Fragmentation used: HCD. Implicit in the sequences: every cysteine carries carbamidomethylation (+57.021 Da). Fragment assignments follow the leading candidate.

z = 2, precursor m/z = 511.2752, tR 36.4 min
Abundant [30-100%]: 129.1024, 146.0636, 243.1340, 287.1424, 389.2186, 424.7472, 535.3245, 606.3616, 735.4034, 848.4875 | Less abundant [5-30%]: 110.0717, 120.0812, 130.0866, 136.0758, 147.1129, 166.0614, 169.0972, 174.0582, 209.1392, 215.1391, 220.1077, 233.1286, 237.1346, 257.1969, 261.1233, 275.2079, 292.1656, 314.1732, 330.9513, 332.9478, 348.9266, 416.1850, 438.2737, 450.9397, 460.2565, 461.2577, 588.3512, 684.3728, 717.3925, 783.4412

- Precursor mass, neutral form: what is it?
  1020.536 Da, found by subtracting 1.00728 from the m/z and multiplying the difference by 2.

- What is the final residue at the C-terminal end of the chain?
  Lysine, symbol K.

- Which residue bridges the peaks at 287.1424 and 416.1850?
  Peak-to-peak difference 129.0426; matches glutamate (E), residue mass 129.0426.

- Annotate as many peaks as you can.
  129.1024 (y1-18) | 130.0866 (y1-17) | 136.0758 (immonium Y) | 146.0636 (a1) | 147.1129 (y1) | 169.0972 (internal AP) | 174.0582 (b1) | 215.1391 (internal LE-28) | 233.1286 (internal PY-28) | 243.1340 (internal LE) | 257.1969 (y2-18) | 261.1233 (internal PY) | 275.2079 (y2) | 287.1424 (b2) | 292.1656 (internal YK) | 314.1732 (internal LEA) | 389.2186 (internal PYK) | 416.1850 (b3) | 424.7472 (y7^2+) | 438.2737 (y3) | 460.2565 (internal APYK) | 535.3245 (y4) | 606.3616 (y5) | 717.3925 (y6-18) | 735.4034 (y6) | 848.4875 (y7)

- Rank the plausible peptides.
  {"(ac)-MLEAPYKK": 0.99}

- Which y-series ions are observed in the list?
  y1, y2, y3, y4, y5, y6 and y7.